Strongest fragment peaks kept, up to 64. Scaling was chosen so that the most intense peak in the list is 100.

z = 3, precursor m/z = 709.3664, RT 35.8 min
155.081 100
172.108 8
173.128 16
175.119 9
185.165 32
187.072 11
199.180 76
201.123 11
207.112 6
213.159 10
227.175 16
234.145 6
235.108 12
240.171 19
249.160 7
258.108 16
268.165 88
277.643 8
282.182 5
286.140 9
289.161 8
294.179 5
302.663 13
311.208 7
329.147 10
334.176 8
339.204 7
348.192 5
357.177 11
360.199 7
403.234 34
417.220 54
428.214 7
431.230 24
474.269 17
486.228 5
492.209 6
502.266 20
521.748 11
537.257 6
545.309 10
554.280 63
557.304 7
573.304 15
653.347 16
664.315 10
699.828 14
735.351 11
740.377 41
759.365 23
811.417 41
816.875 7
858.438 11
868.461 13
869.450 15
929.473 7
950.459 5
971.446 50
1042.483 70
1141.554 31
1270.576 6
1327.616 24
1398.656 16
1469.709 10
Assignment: IIPGLYAAGEVAC[Carbamidomethyl]ASVHGANR (confidence 0.99)
Calculated mass: 2125.0739 Da
Backbone bonds with an ion: 16 of 20
Neutral mass: 2125.077 Da
Labelled peaks: internal PG 155.08; y1 175.12; internal GE 187.07; a2 199.18; internal YA-CO 207.11; b2 227.18; internal YA 235.11; internal AGE 258.11; internal IPG 268.17; y5^2+ 277.64; internal GEV 286.14; y2 289.16; internal AAGE 329.15; internal GLY 334.18; internal LYA 348.19; internal AGEV 357.18; y3 360.20; y4 417.22; internal PGLY 431.23; y9^2+ 486.23; internal PGLYA 502.27; y10^2+ 521.75; y5-NH3 537.26; y5 554.28; internal PGLYAA 573.30; y6 653.35; y13^2+ 664.32; y14^2+ 699.83; y15^2+ 735.35; y7 740.38; y8 811.42; y16^2+ 816.88; y19^2+ 950.46; y9 971.45; y10 1042.48; y11 1141.55; y13 1327.62; y14 1398.66

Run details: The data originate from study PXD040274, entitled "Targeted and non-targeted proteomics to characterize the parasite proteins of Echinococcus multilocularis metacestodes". Derived from Echinococcus multilocularis. Experimental condition: material: metacestode vesicle tissue; method: nanoLC C18, Q Exactive, data-dependent label-free. Cleavage enzyme: trypsin. The fragments were produced by HCD.